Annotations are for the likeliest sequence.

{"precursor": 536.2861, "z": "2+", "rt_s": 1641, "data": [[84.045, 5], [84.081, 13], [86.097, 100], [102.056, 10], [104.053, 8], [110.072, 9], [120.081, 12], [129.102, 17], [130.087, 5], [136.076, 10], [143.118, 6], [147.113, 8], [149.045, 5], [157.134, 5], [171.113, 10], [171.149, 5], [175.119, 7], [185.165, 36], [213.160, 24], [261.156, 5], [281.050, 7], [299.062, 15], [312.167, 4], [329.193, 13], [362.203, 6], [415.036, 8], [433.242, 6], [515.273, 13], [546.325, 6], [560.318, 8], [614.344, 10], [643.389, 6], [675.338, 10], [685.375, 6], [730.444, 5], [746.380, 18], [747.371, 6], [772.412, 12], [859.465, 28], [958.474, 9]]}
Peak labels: [(84.045, "imm(E-H2O)"), (86.097, "imm(L/I)"), (102.056, "imm(E)"), (143.118, "a2"), (171.113, "b2"), (175.119, "y1"), (312.167, "y3-NH3"), (329.193, "y3"), (515.273, "y4"), (614.344, "y5"), (685.375, "y6"), (772.412, "y7"), (958.474, "y9")]
Leading candidate: LGESAVWPGR
Reliability: 0.99
Chemical formula: C48H74N14O14; Calculated mass: 1070.5509 Da; Precursor error: +6.3 ppm; Measured neutral mass: 1070.558 Da; Order not fixed by the main ion series: P8-G9

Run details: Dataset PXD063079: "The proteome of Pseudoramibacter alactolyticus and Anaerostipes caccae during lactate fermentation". Organisms in this study: Anaerostipes caccae and Pseudoramibacter alactolyticus. Proteomics of the chain-elongating bacteria Pseudoramibacter alactolyticus and Anaerostipes caccae grown on lactate with added acetate. For P. alactolyticus, the effect of leaving out acetate on the soluble proteome was also tested by comparing cultures grown on lactate with and without acetate. Recorded for this sample: material: cells; time: mid-exponential phase. The proteins had been digested by trypsin. Precursors were fragmented using HCD; instrument: Q Exactive.